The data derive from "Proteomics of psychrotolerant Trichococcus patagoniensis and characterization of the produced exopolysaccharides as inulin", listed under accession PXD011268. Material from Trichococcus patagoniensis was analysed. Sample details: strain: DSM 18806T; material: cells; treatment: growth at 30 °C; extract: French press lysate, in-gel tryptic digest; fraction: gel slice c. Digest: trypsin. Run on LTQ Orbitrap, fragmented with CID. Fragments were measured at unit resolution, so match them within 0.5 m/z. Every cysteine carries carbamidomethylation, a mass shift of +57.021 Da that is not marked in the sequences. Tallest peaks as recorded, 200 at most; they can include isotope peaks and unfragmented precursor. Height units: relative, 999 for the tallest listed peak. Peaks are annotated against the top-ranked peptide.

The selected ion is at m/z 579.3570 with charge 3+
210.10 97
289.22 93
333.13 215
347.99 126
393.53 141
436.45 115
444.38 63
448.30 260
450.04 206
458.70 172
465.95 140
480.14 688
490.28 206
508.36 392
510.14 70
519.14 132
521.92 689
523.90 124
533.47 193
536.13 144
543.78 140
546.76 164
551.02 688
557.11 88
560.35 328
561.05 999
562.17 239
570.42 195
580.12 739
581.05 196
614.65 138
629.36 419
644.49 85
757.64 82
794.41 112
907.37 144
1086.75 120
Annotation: 436.45 [y8++], 444.38 [y4+], 490.28 [b10++], 510.14 [b5-NH3+], 546.76 [b11++], 557.11 [y11++], 644.49 [y6+], 757.64 [y7+], 794.41 [b8+]
Candidates, best first:
* IGLSRPAVANIISGLVR, very likely, 90%
Mods: none
Explained intensity: 11%
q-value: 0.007
Protein: Sugar/nucleoside kinase (Ribokinase family) (C8U37_12531, A0A2T5IAV9)
Position in protein: 29-45
Organism: Trichococcus patagoniensis
Neutral mass: 1735.049 Da
Residues whose order the peaks leave open: I1-P6, A7-V8, I12-S13, G14-R17